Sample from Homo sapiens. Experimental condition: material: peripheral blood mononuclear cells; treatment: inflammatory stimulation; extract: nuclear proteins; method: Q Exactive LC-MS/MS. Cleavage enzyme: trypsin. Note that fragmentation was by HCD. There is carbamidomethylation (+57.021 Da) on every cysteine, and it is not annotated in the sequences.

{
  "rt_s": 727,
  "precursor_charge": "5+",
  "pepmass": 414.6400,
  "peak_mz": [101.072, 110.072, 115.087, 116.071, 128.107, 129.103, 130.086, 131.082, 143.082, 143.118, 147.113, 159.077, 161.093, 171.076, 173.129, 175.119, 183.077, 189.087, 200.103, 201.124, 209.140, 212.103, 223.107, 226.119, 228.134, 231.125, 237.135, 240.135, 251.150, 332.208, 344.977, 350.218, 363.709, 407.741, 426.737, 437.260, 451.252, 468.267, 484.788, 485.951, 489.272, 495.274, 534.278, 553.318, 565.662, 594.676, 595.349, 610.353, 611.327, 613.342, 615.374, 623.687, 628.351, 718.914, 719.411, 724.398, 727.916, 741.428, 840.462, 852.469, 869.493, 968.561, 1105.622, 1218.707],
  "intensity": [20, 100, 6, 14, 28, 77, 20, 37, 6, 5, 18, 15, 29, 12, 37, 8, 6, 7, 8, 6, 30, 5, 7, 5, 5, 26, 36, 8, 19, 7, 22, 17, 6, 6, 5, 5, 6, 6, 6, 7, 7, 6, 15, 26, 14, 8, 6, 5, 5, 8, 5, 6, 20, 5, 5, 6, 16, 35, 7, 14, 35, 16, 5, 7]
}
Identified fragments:
147.113,y1
131.082,y2(2+)
628.351,y5
741.428,y6
869.493,y7
968.561,y8
484.788,y8(2+)
1105.622,y9
553.318,y9(2+)
1218.707,y10
727.916,y12(2+)
594.676,y15(3+)
623.687,y16(3+)
201.124,b2
129.103,y1-H2O
130.086,y1-NH3
611.327,y5-NH3
724.398,y6-NH3
852.469,y7-NH3
426.737,y7-NH3(2+)
719.411,y12-NH3(2+)
173.129,a2
159.077,internal-SA
161.093,internal-TS-CO
171.076,internal-TS-H2O
189.087,internal-TS
200.103,internal-AQ
209.140,internal-HV-CO
212.103,internal-PN
228.134,internal-VQ
237.135,internal-HV
251.150,internal-LH
350.218,internal-HVL
101.072,imm. Q
110.072,imm. H
Proposed peptide: VTSAQKHVLHVQLNRPNK (99%)
Modifications: none; Elemental formula: C90H153N31O25; Theoretical neutral mass: 2068.1654 Da; Share of listed intensity explained: 73%; Bond coverage: 11 of 17; Protein match: Delta(3,5)-Delta(2,4)-dienoyl-CoA isomerase, mitochondrial (ECH1, Q13011); Precursor neutral mass: 2068.164 Da